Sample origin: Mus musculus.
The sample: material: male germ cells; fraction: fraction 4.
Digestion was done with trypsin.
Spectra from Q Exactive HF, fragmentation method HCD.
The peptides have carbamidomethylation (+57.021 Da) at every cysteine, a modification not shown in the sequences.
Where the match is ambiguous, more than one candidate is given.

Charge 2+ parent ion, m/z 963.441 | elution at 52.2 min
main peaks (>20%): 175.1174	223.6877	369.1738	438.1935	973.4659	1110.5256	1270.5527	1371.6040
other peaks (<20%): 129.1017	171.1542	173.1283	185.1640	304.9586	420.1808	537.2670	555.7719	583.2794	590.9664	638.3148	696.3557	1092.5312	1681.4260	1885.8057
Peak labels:
- 973.47: y9
- 1371.60: y12
- 369.17: b4
- 175.12: y1
- 1110.53: y10
- 438.19: b5-H2O
- 1270.55: y11
- 537.27: b6-H2O
- 638.31: b7-H2O
- 583.28: y5
- 696.36: y6
Top candidate: [Gln->pyro-Glu]-QGVTSVTCHGGYLYSTGR (90%)
Modified residues: cyclisation to pyroglutamate on the N-terminus; Chemical formula: C82H124N24O28S; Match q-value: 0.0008; Protein match: tRNA (34-2'-O)-methyltransferase regulator WDR6 (Wdr6, Q99ME2); Observed mass: 1924.867 Da; Residues the ladder does not order: Q1-T4, S5-V6, G10-Y12, Y14-G17